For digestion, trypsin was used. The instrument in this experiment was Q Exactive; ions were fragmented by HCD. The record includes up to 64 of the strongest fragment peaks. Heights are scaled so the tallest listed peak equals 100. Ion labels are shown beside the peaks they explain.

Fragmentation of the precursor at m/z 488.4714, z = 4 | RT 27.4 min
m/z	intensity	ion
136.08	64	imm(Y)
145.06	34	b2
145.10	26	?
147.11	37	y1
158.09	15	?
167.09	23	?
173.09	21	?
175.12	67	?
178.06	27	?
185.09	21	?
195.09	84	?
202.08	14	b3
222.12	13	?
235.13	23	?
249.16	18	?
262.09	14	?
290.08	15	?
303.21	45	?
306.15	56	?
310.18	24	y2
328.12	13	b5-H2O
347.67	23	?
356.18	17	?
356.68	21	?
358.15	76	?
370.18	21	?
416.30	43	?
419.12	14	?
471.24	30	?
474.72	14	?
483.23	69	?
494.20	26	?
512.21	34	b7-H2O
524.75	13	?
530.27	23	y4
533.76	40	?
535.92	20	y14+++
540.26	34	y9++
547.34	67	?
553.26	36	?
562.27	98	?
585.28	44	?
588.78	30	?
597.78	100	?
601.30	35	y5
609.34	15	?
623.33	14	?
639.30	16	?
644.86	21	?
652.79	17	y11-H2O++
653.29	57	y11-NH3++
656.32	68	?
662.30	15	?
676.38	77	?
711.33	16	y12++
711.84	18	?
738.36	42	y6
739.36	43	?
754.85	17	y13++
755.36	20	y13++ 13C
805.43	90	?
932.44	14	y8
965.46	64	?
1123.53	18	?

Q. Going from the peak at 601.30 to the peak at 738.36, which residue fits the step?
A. Here the gap is 137.06, a match for histidine (H) with its residue mass of 137.06.

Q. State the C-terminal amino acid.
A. Lysine, K.

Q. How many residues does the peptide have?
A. 19 residues in total.

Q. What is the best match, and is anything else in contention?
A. GSGGSPSVQDFGHHAGYYK
Assignment confidence: very strong
Also possible: none in contention
Probable second peptide in the scan: GHYLNATAGTC(cam)EEMIKR/4 at m/z 488.48, with y1 (175.12), b2 (195.09), y2 (303.21), b3 (358.15), y3 (416.30), b4 (471.24), y4 (547.34), b5 (585.28), b6 (656.32), y5 (676.38), y6 (805.43), y7 (965.46), y9 (1123.53)